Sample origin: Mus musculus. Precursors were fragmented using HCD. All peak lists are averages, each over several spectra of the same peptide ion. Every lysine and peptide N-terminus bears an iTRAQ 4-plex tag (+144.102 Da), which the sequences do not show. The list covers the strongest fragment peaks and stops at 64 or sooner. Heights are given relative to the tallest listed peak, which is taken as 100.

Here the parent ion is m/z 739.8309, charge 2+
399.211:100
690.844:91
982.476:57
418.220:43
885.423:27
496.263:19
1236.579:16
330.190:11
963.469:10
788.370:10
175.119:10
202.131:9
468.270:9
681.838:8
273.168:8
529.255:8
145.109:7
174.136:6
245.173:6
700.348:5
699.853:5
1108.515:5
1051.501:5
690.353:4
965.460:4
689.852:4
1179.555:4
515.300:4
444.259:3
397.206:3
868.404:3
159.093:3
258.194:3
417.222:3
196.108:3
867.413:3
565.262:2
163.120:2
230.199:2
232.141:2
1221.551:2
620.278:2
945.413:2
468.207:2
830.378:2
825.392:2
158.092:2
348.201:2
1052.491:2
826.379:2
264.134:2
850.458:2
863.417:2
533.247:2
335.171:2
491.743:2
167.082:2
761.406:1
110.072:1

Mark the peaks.
- 175.119: y(1) +R
- 232.141: y(2) +G
- 418.220: y(3) +W
- 533.247: y(4) +D
- 620.278: y(5) +S
- 885.423: y(8) +PPA
- 982.476: y(9) +P
- 491.743: y(9)²⁺
- 202.131: b(1) +G
- 273.168: b(2) +A
- 330.190: b(3) +G
- 158.092: y(1)-NH3
- 867.413: y(8)-H2O
- 868.404: y(8)-NH3
- 1051.501: y(10)-H3PO4
- 1108.515: y(11)-H3PO4
- 1179.555: y(12)-H3PO4
- 399.211: b(4)-H3PO4
- 496.263: b(5)-H3PO4
- 761.406: b(8)-H3PO4
- 963.469: b(10)-H3PO4
- 174.136: a(1)
- 245.173: a(2)
- 690.844: parent-H3PO4²⁺
- 468.207: PPASD internal
- 565.262: PPPASD internal
- 159.093: immonium W
- 145.109: intact tag
- 1052.491: y(10)-H3PO4 13C

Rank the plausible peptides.
  GAGS[Phospho]PPPASDWGR: confident, 99%

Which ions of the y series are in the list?
y1, y2, y3, y4, y5, y8 and y9.